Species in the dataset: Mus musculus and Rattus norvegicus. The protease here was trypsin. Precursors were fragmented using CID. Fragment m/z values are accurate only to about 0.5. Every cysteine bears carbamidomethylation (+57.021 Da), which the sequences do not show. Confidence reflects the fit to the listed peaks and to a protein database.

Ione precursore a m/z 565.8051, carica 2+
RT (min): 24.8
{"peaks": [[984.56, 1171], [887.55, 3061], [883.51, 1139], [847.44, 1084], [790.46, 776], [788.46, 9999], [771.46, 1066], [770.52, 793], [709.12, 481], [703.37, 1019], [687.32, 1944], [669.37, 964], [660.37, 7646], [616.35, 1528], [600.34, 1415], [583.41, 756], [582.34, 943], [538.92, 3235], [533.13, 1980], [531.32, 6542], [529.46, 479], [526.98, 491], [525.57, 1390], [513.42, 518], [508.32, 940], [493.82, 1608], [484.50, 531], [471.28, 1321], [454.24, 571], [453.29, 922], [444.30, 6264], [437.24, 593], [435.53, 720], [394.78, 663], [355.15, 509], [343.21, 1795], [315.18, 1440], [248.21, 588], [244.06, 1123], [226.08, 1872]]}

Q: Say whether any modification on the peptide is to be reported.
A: No, nothing to report.

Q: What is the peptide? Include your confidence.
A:
1. GSVVQESPVTK (prob. 99%)

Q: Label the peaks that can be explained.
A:
- y(2), 248.21
- y(4), 444.30
- y(5), 531.32
- y(6), 660.37
- y(7), 788.46
- y(7)++, 394.78
- y(8), 887.55
- y(9)++, 493.82
- b(3), 244.06
- b(4), 343.21
- b(5), 471.28
- b(6), 600.34
- b(7), 687.32
- b(9), 883.51
- b(10), 984.56
- y(5)-H2O, 513.42
- y(7)-H2O, 770.52
- y(7)-NH3, 771.46
- b(3)-H2O, 226.08
- b(5)-H2O, 453.29
- b(6)-H2O, 582.34
- b(7)-H2O, 669.37
- a(4), 315.18